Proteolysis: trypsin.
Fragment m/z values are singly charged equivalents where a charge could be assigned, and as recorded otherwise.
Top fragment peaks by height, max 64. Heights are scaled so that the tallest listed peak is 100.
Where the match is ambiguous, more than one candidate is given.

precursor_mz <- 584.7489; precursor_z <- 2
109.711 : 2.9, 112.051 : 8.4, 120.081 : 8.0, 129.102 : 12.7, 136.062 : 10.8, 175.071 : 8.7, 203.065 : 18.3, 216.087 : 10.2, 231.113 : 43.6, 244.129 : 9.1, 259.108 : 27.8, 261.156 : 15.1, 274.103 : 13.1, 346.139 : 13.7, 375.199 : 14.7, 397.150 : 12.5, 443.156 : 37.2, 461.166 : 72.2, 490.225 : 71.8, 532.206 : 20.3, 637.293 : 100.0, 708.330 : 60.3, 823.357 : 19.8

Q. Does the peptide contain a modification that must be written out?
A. Modified: yes (cyclisation to pyroglutamate on the N-terminus).

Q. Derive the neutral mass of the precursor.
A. With 1.00728 as the proton mass, (m/z − 1.00728) × 2 = 1167.483 Da.

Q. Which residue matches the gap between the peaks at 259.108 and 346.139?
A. The peaks are 87.031 apart, matching serine (S) with residue mass 87.032.

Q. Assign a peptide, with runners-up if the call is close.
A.
#1 [-17.0265]-QFSDAFDNNK (near certain, 99%)

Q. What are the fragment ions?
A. y(5) = 637.293 | b(4) = 461.166 | y(4) = 490.225 | y(6) = 708.330 | a(2) = 231.113 | b(4)-H2O = 443.156 | b(2) = 259.108 | b(5) = 532.206 | y(7) = 823.357 | int. SD = 203.065 | y(2) = 261.156 | y(3) = 375.199 | b(3) = 346.139 | int. SDA = 274.103 | y(1)-H2O = 129.102 | y(2)-NH3 = 244.129 | int. SD-CO = 175.071 | Imm-F = 120.081

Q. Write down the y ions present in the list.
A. y2, y3, y4, y5, y6 and y7.

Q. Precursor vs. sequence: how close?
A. The computed m/z is 584.7489; the error is therefore 0.0 ppm.

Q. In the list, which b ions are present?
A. b2, b3, b4 and b5.